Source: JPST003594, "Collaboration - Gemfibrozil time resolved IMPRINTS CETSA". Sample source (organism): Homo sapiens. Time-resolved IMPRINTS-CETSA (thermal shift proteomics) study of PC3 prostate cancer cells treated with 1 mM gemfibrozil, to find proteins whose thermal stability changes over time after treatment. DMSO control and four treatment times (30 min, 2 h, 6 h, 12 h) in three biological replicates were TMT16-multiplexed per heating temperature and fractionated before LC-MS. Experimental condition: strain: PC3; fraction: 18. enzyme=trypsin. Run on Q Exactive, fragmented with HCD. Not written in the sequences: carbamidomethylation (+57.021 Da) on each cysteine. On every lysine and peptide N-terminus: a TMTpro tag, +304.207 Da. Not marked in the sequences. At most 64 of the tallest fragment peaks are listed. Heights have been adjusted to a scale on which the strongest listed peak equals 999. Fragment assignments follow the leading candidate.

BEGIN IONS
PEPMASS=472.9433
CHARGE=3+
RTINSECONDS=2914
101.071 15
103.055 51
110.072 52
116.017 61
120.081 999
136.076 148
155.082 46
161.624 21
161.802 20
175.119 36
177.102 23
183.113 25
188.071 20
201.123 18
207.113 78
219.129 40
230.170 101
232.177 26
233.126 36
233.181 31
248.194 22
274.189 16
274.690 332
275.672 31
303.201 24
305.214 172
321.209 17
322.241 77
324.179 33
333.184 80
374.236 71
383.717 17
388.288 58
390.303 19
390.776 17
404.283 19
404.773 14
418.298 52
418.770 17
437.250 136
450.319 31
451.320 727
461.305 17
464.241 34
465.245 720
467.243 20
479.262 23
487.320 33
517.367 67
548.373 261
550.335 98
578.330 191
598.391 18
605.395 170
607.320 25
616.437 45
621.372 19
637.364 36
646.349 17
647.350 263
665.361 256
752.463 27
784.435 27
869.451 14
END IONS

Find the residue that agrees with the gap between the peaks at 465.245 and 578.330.
gap=113.085; residue=leucine or isoleucine (L/I); residue mass=113.084

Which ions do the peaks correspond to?
451.320 y1; 548.373 y2; 274.690 y2^2; 605.395 y3; 303.201 y3^2; 752.463 y4; 465.245 b1; 578.330 b2; 665.361 b3; 869.451 b5; 647.350 b3-H2O; 437.250 a1; 550.335 a2; 637.364 a3; 155.082 GP internal; 183.113 IS-H2O internal; 201.123 IS internal; 120.081 imm. F; 305.214 intact tag

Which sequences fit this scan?
CISFGPK
Match confidence: 99%
Other possibilities: nothing close

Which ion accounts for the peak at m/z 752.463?
Peak at m/z 752.463, assigned y4: the last 4 residues (FGPK), charge 1+.

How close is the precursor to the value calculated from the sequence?
Calc. m/z 472.9437, error -0.8 ppm.